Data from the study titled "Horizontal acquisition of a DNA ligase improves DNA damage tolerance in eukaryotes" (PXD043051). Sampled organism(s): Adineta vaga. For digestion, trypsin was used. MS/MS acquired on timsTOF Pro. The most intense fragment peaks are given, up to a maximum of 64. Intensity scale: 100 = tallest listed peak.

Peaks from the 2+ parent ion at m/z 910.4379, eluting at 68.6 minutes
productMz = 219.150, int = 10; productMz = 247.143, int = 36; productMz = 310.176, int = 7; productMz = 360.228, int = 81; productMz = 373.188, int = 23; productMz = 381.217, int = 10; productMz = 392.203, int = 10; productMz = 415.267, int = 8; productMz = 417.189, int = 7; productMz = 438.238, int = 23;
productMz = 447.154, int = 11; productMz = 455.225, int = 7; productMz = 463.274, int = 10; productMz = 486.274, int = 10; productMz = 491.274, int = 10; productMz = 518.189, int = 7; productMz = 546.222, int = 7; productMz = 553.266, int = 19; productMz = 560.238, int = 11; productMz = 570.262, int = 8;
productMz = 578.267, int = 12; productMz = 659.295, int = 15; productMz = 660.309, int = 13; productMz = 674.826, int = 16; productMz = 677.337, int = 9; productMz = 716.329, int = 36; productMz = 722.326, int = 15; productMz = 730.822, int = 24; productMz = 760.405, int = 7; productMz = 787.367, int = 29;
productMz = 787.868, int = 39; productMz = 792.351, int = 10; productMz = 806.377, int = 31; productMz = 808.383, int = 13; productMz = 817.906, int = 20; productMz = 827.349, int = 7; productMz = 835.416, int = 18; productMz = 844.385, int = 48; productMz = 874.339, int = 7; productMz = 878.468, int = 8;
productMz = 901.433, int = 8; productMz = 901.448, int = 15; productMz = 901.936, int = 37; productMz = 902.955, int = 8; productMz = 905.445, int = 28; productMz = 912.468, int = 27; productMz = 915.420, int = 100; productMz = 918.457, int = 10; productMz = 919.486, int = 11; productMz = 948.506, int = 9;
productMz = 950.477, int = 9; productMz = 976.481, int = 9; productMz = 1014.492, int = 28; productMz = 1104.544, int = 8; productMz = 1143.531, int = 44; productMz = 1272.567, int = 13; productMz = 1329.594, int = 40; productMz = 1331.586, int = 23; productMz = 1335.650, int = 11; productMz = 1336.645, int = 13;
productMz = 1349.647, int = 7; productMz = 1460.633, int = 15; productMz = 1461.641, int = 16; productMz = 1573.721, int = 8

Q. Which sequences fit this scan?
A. {"VFLMGEEVAQYDGAYK": "99%"}

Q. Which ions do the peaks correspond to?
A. 219.150 -> a2, 247.143 -> b2, 310.176 -> y2, 360.228 -> b3, 381.217 -> y3, 392.203 -> internal FLM, 438.238 -> y4, 447.154 -> internal MGEE, 463.274 -> a4, 491.274 -> b4, 553.266 -> y5, 677.337 -> b6, 716.329 -> y6, 730.822 -> y13++, 787.367 -> y14++, 787.868 -> y14++ isotope, 806.377 -> b7, 827.349 -> y7-NH3, 844.385 -> y7, 901.433 -> prec-H2O++, 901.936 -> prec-NH3++, 905.445 -> b8, 915.420 -> y8, 976.481 -> b9, 1014.492 -> y9, 1104.544 -> b10, 1143.531 -> y10, 1272.567 -> y11, 1329.594 -> y12, 1460.633 -> y13, 1461.641 -> y13 isotope, 1573.721 -> y14

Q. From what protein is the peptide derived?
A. Pyruvate dehydrogenase E1 component subunit beta (EDS130_LOCUS19250, A0A814N0G4, Adineta ricciae), residues 81 to 96 (shared; other genes: 4).

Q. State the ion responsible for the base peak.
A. m/z 915.420 represents y8, namely the last 8 residues (AQYDGAYK), charge 1+.

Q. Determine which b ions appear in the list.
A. b2, b3, b4, b6, b7, b8, b9 and b10.

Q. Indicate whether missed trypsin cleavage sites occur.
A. Missed sites: 0.